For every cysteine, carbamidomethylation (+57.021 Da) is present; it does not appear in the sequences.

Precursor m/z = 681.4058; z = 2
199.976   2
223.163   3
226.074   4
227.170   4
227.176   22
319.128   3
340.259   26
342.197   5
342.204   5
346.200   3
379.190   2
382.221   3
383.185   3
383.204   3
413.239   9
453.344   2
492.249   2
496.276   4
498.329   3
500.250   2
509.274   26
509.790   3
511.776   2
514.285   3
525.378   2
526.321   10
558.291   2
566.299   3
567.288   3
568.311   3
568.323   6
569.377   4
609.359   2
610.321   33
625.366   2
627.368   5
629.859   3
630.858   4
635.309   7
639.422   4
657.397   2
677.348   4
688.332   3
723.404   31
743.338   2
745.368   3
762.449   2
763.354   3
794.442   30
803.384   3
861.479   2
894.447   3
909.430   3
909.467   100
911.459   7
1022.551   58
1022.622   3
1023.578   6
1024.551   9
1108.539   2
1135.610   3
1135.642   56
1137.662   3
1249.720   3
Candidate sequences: none found

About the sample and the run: The sample material stems from Candidatus Lokiarchaeum ossiferum. Sample details: material: formaldehyde-crosslinked cell lysate; treatment: IgG beads (control); extract: immunoprecipitation, on-bead digest. Enzyme: trypsin. Instrument = timsTOF HT.